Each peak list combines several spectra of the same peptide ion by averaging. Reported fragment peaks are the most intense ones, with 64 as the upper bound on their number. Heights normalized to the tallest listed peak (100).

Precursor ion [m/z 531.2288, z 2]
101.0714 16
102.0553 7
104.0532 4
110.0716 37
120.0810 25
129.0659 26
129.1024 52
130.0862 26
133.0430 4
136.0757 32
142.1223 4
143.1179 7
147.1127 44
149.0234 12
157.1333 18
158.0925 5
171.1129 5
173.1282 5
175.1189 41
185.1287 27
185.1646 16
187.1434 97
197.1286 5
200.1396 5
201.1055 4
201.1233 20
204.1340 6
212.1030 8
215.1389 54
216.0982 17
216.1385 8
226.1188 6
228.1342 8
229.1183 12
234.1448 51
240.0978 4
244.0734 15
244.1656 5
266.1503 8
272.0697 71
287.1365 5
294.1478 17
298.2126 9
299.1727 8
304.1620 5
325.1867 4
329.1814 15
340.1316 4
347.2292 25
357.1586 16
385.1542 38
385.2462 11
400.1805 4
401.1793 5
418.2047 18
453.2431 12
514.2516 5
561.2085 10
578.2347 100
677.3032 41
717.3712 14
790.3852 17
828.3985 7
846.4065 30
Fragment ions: 175.12: y(1), 304.16: y(2), 418.20: y(3), 578.23: y(4), 677.30: y(5), 790.39: y(6), 272.07: b(2), 385.15: b(3), 158.09: y(1)-17, 287.14: y(2)-17, 401.18: y(3)-17, 561.21: y(4)-17, 244.07: a(2), 357.16: a(3), 102.06: imm E, 133.04: imm C(cam)
Peptide: Q[Gln->pyro-Glu]C[Carbamidomethyl]LVC[Carbamidomethyl]NER (prob. 99%)
Modified residues: cyclisation to pyroglutamate on Q1, carbamidomethylation on C2 and carbamidomethylation on C5; Chemical formula: C41H68N14O15S2; Monoisotopic mass: 1060.4430 Da; Protein: Transcriptional repressor NrdR (nrdR, P0A8D0); Protein positions: 30-37; Species: Escherichia coli; Residues the ladder does not order: Q1-C2

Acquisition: The sample was prepared from Escherichia coli. The spectra were recorded with HCD fragmentation.